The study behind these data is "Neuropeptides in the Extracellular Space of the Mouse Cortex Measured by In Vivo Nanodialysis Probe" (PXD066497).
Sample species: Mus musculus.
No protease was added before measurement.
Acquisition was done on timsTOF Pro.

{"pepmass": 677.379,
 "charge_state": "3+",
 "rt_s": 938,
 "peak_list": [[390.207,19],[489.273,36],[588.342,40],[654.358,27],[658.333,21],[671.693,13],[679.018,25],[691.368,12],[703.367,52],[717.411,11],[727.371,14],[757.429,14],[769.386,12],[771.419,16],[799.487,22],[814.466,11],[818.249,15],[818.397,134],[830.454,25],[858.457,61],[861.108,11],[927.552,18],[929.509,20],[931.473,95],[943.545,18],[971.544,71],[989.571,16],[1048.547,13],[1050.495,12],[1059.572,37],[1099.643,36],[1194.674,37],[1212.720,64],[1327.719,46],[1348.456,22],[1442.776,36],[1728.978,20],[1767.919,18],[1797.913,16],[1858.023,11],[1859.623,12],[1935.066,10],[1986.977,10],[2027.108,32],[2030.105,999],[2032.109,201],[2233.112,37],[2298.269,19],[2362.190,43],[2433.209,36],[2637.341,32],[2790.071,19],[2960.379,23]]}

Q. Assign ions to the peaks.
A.
- 2030.105: prec
- 818.397: y7
- 931.473: y8
- 971.544: b9
- 1212.720: b11
- 858.457: b8
- 703.367: y6
- 588.342: y5
- 1059.572: y9
- 489.273: y4
- 1099.643: b10
- 1442.776: b13
- 929.509: y16^2
- 1728.978: y15
- 390.207: y3
- 943.545: a9
- 771.419: b14^2
- 727.371: b7-H2O
- 671.693: prec-NH3^3
- 1858.023: y16
- 814.466: y14^2

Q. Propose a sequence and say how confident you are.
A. ATETVRSILKIDDVVNTR [99%]

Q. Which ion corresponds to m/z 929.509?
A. m/z 929.509 = y16^2; the last 16 residues (ETVRSILKIDDVVNTR), charge 2+.